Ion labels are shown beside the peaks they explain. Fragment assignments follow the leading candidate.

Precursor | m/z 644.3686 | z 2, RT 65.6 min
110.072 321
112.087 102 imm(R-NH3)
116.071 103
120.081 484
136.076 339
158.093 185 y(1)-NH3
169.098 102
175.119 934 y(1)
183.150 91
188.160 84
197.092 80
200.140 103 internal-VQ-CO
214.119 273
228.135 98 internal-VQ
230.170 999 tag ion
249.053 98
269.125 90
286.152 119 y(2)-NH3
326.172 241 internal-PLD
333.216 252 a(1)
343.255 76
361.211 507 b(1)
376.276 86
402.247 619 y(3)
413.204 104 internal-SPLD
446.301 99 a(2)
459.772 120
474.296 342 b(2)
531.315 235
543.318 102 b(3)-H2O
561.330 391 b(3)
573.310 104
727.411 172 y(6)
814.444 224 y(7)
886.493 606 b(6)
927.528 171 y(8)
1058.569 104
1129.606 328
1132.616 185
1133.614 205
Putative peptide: [+229.1629]-MISPLDVQR
Match confidence: firm, 99%
Alternative assignments: n/a
PTMs: a TMT 6/10/11-plex tag on the N-terminus | Monoisotopic mass: 1286.7219 Da | Explained intensity: 64% | Protein match: Ubiquinone biosynthesis O-methyltransferase, mitochondrial (Coq3, Q9VIF3) | Position in protein: 234-242 | Organism: Drosophila melanogaster | Measured neutral mass: 1286.723 Da

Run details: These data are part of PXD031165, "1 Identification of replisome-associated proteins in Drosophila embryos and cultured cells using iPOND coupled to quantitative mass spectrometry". The sample under study is from Drosophila melanogaster. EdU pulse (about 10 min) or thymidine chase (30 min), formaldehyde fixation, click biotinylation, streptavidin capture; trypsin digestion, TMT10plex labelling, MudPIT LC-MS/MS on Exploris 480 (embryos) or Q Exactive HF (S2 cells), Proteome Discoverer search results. Experimental condition: extract: iPOND streptavidin pull-down of EdU-labelled nascent chromatin; multiplexed conditions: EdU pulse and thymidine chase replicates. Peptides were generated by digestion with trypsin. Fragmentation used: HCD.